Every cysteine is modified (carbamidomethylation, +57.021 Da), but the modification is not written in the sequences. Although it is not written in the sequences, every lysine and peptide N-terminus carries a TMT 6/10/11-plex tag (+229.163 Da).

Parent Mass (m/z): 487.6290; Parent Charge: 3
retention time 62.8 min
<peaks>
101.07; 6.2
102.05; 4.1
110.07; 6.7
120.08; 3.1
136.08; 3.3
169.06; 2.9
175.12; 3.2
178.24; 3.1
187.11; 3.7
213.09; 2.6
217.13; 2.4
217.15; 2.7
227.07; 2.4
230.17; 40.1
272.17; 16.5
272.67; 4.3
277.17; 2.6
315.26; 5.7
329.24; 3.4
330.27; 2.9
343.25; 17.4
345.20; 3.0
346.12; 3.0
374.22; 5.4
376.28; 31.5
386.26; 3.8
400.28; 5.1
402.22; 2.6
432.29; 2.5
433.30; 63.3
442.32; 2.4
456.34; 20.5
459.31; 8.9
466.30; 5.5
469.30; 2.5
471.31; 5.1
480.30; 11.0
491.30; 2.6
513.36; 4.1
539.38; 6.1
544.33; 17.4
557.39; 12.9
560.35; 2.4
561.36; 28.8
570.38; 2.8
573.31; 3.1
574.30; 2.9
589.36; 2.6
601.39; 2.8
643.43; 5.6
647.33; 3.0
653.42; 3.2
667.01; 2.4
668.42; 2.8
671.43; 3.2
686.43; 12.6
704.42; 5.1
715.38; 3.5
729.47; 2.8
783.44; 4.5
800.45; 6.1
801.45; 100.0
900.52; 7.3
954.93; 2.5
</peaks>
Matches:
* LITEDVQGK	high
Calculated monoisotopic mass: 1459.8652 Da; Explained intensity: 69%; Bond coverage: 8 of 8; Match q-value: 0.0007; Order not fixed by the main ion series: none
Peak assignments: 376.28: y1; 433.30: y2; 217.15: y2++; 561.36: y3; 343.25: b1; 456.34: b2; 557.39: b3; 686.43: b4; 801.45: b5; 900.52: b6; 544.33: y3-NH3; 272.67: y3-NH3++; 539.38: b3-H2O; 668.42: b4-H2O; 783.44: b5-H2O; 315.26: a1; 346.12: int TED; 101.07: Q immonium; 102.05: E immonium; 230.17: intact tag

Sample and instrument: Sampled organism(s): Felis catus. Sample details: material: kidney medulla. Enzymatic digestion was performed using trypsin. For these measurements the instrument was Orbitrap Fusion Lumos.